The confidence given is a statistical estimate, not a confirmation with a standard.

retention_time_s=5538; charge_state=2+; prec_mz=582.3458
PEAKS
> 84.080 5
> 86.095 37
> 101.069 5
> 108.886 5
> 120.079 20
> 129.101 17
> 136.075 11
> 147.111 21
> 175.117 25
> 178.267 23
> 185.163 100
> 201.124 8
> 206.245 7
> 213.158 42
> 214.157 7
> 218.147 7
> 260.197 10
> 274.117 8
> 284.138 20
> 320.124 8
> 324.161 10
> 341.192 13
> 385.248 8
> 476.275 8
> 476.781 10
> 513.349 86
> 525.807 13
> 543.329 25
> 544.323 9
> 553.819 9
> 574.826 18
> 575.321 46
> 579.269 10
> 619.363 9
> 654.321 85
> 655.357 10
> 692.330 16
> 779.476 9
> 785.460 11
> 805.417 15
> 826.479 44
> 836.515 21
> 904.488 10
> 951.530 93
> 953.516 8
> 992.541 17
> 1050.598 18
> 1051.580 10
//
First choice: IVDGFMKLLK (very strong, 99%)
Precursor error: -1.2 ppm; Matched intensity: 42%; Bond coverage: 6 of 9; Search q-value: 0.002; Residues whose order the peaks leave open: F5-L8
What each peak is: imm K-NH3 (84.080); imm L/I (86.095); imm F (120.079); y1-H2O (129.101); y1 (147.111); a2 (185.163); b2 (213.158); y2 (260.197); int. DGF (320.124); y8^2+ (476.275); y9^2+ (525.807); y6 (779.476); y7 (836.515); b8 (904.488); y8 (951.530); y9 (1050.598)

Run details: Experimental condition: organism: Saccharomyces cerevisiae. Enzyme: trypsin. Precursor fragmentation: HCD.